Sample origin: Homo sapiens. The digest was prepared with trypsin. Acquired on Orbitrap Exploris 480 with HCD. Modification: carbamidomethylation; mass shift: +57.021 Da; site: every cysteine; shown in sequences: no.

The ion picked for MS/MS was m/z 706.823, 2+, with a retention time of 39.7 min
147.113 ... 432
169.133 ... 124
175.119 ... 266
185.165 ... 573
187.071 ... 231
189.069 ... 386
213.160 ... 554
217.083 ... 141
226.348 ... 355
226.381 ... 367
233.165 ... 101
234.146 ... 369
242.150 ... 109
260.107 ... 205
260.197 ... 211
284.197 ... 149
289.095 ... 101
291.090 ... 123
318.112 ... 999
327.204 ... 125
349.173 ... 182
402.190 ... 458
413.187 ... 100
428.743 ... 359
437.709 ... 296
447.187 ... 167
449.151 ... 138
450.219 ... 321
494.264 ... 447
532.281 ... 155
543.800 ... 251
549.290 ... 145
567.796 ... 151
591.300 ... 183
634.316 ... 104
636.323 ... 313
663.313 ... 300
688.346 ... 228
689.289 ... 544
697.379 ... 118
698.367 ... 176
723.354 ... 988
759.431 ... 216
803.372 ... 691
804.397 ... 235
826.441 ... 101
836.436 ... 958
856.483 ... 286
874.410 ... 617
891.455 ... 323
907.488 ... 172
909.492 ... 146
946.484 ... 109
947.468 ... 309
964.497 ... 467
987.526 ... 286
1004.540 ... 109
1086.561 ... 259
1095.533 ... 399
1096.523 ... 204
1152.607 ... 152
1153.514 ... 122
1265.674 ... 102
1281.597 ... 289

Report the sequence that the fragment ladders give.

With m/z 706.823 and charge 2+, the precursor has a neutral mass of 1411.631 Da.

Stepping through the y ions from the C-terminus, beginning from water plus a proton (19.018):
y1 147.113: +128.095 = K
y2 234.146: +87.033 = S
y3 349.173: +115.027 = D
y4 450.219: +101.046 = T
y5 549.290: +99.071 = V
y6 636.323: +87.033 = S
y7 723.354: +87.031 = S
y8 836.436: +113.082 = L/I
y9 964.497: +128.061 = Q
y10 1095.533: +131.036 = M
y ion 1281.597: +186.064 = maybe W, or A + D, or E + G; order not shown
Beyond the last y ion, up to the whole peptide (MH+): 131.04 = M

Series: b; read from: N-terminus; start: a proton (1.007):
b2 189.069: +188.062 = maybe G + M, or S + T; order not shown
b3 318.112: +129.043 = E
b4 449.151: +131.039 = M

Between the cleavages of b 189.069 and y 1281.597, by the precursor mass: 57.02 = G

The spectrum matches MGEMQLSSVTDSK, whose calculated mass is 1411.632 Da. The mass differences alone cannot distinguish L from I.

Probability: 0.99
Identified fragments: 147.113 (y1), 234.146 (y2), 349.173 (y3), 450.219 (y4), 549.290 (y5), 636.323 (y6), 723.354 (y7), 836.436 (y8), 964.497 (y9), 1095.533 (y10), 1281.597 (y12), 189.069 (b2), 318.112 (b3), 449.151 (b4), 946.484 (y9-H2O), 947.468 (y9-NH3)